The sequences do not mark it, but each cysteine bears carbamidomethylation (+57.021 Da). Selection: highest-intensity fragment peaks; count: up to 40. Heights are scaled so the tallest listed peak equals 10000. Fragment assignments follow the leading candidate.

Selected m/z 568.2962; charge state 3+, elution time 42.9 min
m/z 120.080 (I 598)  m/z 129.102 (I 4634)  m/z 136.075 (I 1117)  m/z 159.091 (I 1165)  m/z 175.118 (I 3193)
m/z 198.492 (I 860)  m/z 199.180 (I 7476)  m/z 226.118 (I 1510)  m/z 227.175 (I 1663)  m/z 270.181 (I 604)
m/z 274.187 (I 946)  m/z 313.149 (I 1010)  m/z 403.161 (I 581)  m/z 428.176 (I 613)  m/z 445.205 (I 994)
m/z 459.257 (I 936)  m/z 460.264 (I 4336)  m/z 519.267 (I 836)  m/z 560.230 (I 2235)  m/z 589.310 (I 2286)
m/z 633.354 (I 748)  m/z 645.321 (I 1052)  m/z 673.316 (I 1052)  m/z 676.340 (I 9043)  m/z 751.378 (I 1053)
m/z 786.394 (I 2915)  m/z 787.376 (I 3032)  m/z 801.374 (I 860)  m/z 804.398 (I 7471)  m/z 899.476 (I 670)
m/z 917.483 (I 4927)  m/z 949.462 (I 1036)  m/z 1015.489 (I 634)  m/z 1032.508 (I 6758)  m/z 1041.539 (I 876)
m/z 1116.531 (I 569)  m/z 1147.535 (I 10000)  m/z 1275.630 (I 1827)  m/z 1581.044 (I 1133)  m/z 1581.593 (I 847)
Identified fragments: {"159.091": "imm(W)", "175.118": "y1+", "199.180": "a2+", "227.175": "b2+", "274.187": "y2+", "403.161": "int(SEW)", "445.205": "int(SNKD)", "460.264": "y3+", "589.310": "y4+", "676.340": "y5+", "786.394": "b7+", "787.376": "y6-NH3+", "804.398": "y6+", "899.476": "b8+", "917.483": "y7+", "1015.489": "y8-NH3+", "1032.508": "y8+", "1147.535": "y9+", "1275.630": "y10+"}
Possible sequences: {"IISNKDDIQSEWVR": "almost certain, 99%"}
Modifications: none
Elemental formula: C74H119N21O25
Theoretical neutral mass: 1701.8686 Da
Backbone bonds with an ion: 11 of 13
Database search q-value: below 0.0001
Measured neutral mass: 1701.867 Da

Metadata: Sampled organism(s): Schistosoma mansoni. Sample details: material: esophageal fragment of adult worm; time: adult, 45 days after mouse infection. The digesting enzyme was trypsin. Acquisition instrument: Q Exactive HF.